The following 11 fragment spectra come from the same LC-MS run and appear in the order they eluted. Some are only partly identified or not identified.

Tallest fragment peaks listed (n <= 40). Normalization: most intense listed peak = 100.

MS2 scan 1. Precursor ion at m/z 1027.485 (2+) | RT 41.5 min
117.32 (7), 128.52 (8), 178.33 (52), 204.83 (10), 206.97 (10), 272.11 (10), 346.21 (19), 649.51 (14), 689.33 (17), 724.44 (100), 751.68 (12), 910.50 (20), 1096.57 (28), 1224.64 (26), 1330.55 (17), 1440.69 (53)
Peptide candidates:
- AGAEGEVSEGAGEGEPPALGAAK - 0.90
Backbone bonds with an ion: 6 of 22
Observed mass: 2052.955 Da
Fragment ions: y4+ at 346.21, y8+ at 724.44, y10+ at 910.50, y12+ at 1096.57, y14+ at 1224.64, y16+ at 1440.69, b15+ at 1330.55

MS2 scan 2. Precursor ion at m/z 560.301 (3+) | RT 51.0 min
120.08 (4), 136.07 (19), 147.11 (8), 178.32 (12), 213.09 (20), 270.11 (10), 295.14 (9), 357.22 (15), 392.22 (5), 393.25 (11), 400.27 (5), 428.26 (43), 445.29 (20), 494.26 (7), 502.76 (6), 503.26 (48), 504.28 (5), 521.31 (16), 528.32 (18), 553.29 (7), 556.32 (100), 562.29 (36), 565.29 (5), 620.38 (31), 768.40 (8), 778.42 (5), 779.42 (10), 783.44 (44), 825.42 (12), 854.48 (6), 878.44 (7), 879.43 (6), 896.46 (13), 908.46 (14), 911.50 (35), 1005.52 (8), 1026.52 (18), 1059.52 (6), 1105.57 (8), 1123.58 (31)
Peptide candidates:
- RSIAQPDGAYVQFVK - 0.99
Backbone bonds with an ion: 11 of 14
Observed mass: 1677.881 Da
Fragment ions: y1+ at 147.11, y3+ at 393.25, y4+ at 521.31, y5+ at 620.38, y6+ at 783.44, y6++ at 392.22, y7+ at 854.48, y8+ at 911.50, y9+ at 1026.52, y10+ at 1123.58, y10++ at 562.29, b3+ at 357.22, b4+ at 428.26, b5+ at 556.32, b7+ at 768.40, b8+ at 825.42, b9+ at 896.46, b10+ at 1059.52, y4-NH3+ at 504.28, y10-H2O+ at 1105.57, y10-H2O++ at 553.29, b9-NH3+ at 879.43, a4+ at 400.27, a5+ at 528.32, int. PD at 213.09, int. PDG at 270.11, imm. F at 120.08, imm. Y at 136.07

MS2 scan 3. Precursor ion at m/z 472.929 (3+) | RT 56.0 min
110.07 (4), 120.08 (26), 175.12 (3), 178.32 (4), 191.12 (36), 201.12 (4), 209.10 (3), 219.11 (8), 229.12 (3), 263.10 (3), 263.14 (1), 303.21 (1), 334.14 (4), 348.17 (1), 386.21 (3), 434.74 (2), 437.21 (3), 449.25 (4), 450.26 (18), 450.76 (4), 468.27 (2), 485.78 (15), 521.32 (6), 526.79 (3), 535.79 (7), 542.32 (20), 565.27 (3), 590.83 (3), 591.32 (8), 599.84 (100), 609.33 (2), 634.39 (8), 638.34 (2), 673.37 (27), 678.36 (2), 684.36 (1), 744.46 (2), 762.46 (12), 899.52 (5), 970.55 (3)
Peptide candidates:
- AFDLAHQLAFRK - 0.99
Backbone bonds with an ion: 9 of 11
Observed mass: 1415.765 Da
Fragment ions: y2+ at 303.21, y4+ at 521.32, y5+ at 634.39, y6+ at 762.46, y7+ at 899.52, y7++ at 450.26, y8+ at 970.55, y8++ at 485.78, y9++ at 542.32, y10++ at 599.84, y11++ at 673.37, y11+++ at 449.25, b2+ at 219.11, b3+ at 334.14, y10-H2O++ at 590.83, y10-NH3++ at 591.32, a2+ at 191.12, int. DL-CO at 201.12, int. AH at 209.10, int. DL at 229.12, int. FD at 263.10, int. DLAH at 437.21, imm. H at 110.07, imm. F at 120.08

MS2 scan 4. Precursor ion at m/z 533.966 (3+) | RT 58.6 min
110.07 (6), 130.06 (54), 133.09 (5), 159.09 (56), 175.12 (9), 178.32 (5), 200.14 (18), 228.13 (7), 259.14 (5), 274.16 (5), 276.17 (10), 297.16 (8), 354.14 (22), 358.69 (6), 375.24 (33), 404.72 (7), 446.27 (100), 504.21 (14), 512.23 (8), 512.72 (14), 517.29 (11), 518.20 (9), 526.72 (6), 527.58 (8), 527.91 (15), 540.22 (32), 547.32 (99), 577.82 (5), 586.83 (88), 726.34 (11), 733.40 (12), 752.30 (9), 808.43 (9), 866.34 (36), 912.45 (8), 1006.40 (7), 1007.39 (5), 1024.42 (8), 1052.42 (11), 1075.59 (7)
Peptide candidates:
- NLSIPPVAPEGLQHK - 0.60
- something unlisted - 0.40
Observed mass: 1598.876 Da
Fragment ions: y7+ at 808.43, y7++ at 404.72, y11++ at 586.83, b2+ at 228.13, b11+ at 1075.59, y11-H2O++ at 577.82, b3-H2O+ at 297.16, a2+ at 200.14, imm. H at 110.07

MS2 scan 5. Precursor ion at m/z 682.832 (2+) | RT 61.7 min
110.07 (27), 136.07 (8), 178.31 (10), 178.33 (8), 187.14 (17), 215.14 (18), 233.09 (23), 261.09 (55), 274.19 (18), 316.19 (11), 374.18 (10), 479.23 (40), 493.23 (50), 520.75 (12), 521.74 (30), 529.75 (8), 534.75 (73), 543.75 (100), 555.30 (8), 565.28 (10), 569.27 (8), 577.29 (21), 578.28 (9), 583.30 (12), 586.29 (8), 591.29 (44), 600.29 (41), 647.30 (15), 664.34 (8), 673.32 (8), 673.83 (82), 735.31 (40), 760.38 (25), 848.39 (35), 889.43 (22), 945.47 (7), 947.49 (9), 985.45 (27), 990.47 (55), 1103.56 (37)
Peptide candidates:
- MEITELEEDVR at M+1 - 0.90
Backbone bonds with an ion: 6 of 10
Protein: BY PROTMAP: gi|472586348|gb|EMS23876.1| Dynamitin subunit 2 [Rhodosporidium toruloides NP11] gi|647397564|emb|CDR40685.1| RHTO0S05e06238g1_1 [Rhodosporidium toruloides] (FGENESH: predicted gene_12.114, A0A0K3CM90)
Observed mass: 1363.649 Da (M+1 peak)
Fragment ions: y2+ at 274.19, y5+ at 647.30, y6+ at 760.38, y7+ at 889.43, y8+ at 990.47, y9+ at 1103.56, b2+ at 261.09, b3+ at 374.18, a2+ at 233.09, parent-H2O++ at 673.32

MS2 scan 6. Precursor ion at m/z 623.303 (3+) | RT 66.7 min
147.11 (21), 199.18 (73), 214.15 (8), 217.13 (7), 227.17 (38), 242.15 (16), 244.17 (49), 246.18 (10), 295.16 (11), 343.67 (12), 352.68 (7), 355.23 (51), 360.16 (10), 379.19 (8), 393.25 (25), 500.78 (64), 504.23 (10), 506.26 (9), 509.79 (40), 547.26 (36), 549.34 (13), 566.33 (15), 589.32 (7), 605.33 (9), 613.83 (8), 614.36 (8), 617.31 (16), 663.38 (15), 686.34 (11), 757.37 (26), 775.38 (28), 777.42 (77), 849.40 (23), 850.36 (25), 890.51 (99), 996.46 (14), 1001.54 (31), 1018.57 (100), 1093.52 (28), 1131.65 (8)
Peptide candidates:
- AAH[+15.9949]HAISAPFDEVFDPK - 0.35
- AAHH[+15.9949]AISAPFDEVFDPK - 0.35
- something unlisted - 0.30
Localization is not certain.
Observed mass: 1866.887 Da
Fragment ions (first sequence): y1+ at 147.11, y2+ at 244.17, y4+ at 506.26, y5+ at 605.33, y7+ at 849.40, y8+ at 996.46, y9+ at 1093.52, y9++ at 547.26, b5+ at 504.23, b6+ at 617.31, b7++ at 352.68, b8+ at 775.38, b7-H2O+ at 686.34, b7-H2O++ at 343.67, b8-H2O+ at 757.37, b8-H2O++ at 379.19, a6+ at 589.32, int. PFD at 360.16

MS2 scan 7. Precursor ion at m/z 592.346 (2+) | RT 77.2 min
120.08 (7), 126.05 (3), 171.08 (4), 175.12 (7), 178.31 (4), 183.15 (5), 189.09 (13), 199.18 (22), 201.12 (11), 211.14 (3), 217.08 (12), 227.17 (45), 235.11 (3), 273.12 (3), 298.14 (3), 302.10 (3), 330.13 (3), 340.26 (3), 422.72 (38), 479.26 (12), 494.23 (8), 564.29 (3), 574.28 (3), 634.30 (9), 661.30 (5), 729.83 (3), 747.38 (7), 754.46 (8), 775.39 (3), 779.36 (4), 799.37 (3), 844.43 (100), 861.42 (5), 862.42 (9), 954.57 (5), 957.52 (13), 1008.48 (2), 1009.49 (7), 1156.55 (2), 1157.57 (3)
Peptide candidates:
- DISIFILHPK at M+1 - 0.30
- something unlisted - 0.70
Observed mass: 1182.677 Da (M+1 peak)
Fragment ions: y6+ at 754.46, y8+ at 954.57, b3-H2O+ at 298.14, a2+ at 201.12, imm. F at 120.08

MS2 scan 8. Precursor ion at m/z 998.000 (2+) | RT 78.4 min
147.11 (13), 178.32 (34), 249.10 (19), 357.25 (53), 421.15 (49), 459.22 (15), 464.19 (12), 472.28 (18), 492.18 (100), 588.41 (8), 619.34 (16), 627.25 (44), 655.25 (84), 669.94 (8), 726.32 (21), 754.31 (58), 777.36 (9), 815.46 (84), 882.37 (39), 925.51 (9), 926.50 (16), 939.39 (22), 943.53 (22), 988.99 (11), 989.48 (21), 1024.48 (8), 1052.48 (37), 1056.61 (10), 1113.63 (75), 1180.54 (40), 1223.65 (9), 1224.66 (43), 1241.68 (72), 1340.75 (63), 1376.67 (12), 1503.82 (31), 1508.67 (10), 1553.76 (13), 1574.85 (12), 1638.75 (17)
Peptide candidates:
- [-18.0106]-EHGDAYVQGIQPVFDPLK - 0.70
- something unlisted - 0.30
Observed mass: 1993.985 Da
Fragment ions: y1+ at 147.11, y3+ at 357.25, y4+ at 472.28, y5+ at 619.34, y7+ at 815.46, y8+ at 943.53, y9+ at 1056.61, y10+ at 1113.63, y11+ at 1241.68, y12+ at 1340.75, y13+ at 1503.82, y14+ at 1574.85, b2+ at 249.10, b4+ at 421.15, b5+ at 492.18, b6+ at 655.25, b7+ at 754.31, b8+ at 882.37, b9+ at 939.39, b10+ at 1052.48, b11+ at 1180.54, b15+ at 1638.75, y8-H2O+ at 925.51, y8-NH3+ at 926.50, y11-NH3+ at 1224.66, a5+ at 464.19, a6+ at 627.25, a7+ at 726.32, a10+ at 1024.48, parent-H2O++ at 988.99, parent-NH3++ at 989.48, int. PVFD at 459.22

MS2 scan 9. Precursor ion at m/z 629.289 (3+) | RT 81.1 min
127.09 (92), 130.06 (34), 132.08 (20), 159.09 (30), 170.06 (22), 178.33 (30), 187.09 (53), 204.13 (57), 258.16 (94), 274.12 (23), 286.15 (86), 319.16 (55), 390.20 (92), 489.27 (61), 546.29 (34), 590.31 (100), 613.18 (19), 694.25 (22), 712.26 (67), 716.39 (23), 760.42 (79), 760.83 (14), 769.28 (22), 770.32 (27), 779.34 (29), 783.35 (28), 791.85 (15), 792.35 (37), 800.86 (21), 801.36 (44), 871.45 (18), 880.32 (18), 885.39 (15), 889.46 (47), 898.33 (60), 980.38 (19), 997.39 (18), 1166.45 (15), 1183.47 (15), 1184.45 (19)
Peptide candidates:
- VWSWEGEVEGLTVADGK, carrying an aluminium ion in place of three protons (+23.958 Da) at an undetermined site - 0.90
Observed mass: 1884.845 Da
Fragment ions: y2+ at 204.13, y3+ at 319.16, y4+ at 390.20, y5+ at 489.27, y6+ at 590.31, y8+ at 760.42, y9+ at 889.46, y15++ at 800.86, b2+ at 286.15, b5+ at 712.26, b6+ at 769.28, b7+ at 898.33, b8+ at 997.39, b10+ at 1183.47, y9-H2O+ at 871.45, y15-H2O++ at 791.85, y15-NH3++ at 792.35, b5-H2O+ at 694.25, b7-H2O+ at 880.32, a2+ at 258.16, int. WS at 274.12, imm. W at 159.09

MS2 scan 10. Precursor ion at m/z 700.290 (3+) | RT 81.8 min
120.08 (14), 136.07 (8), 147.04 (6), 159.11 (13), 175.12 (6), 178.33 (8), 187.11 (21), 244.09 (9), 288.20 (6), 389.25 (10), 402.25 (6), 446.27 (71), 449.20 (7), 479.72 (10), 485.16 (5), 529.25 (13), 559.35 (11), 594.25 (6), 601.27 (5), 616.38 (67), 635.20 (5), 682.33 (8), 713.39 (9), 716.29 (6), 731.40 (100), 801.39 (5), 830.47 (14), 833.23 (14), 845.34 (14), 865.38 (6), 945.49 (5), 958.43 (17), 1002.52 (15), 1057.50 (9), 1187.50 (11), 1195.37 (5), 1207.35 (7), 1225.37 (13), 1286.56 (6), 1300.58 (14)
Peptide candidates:
- VSFDMAEYTGDVDGLGTLR + an iron(III) ion in place of three protons (+52.911 Da) (site open) - 0.90
Observed mass: 2097.848 Da
Fragment ions: y1+ at 175.12, y2+ at 288.20, y3+ at 389.25, y4+ at 446.27, y5+ at 559.35, y6+ at 616.38, y7+ at 731.40, y8+ at 830.47, y9+ at 945.49, y10+ at 1002.52, b2+ at 187.11, b4+ at 449.20, b7+ at 833.23, y7-H2O+ at 713.39, a2+ at 159.11, imm. F at 120.08, imm. Y at 136.07

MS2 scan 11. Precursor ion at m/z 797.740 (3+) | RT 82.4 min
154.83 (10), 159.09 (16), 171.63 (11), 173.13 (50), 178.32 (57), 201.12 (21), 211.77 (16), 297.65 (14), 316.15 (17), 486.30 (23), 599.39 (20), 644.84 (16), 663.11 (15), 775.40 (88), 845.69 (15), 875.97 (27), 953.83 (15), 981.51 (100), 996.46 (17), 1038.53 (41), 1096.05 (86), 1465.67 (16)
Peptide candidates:
- SIDNPNSFDRVPTYWLPTIR - 0.90
Backbone bonds with an ion: 6 of 19
Observed mass: 2390.198 Da
Fragment ions: y4+ at 486.30, y5+ at 599.39, y14++ at 875.97, y16++ at 981.51, y17++ at 1038.53, y18++ at 1096.05, b2+ at 201.12, b3+ at 316.15, a2+ at 173.13, imm. W at 159.09

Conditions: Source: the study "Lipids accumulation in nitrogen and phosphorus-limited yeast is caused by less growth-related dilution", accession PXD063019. Species listed for the study: Yarrowia lipolytica and Rhodotorula toruloides. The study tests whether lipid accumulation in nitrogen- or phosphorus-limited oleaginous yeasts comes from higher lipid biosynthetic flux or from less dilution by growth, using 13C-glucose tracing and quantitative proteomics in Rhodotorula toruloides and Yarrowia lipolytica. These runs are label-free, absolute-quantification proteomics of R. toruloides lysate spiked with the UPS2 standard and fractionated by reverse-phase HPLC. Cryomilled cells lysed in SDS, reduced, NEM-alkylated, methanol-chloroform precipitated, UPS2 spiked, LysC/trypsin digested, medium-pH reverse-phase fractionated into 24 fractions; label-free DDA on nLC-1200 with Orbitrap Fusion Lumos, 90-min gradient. Recorded for this sample: strain: IFO0880; material: cells; method: label-free data-dependent acquisition, Orbitrap Fusion Lumos. Protease for the digest: trypsin. Fragmented by HCD.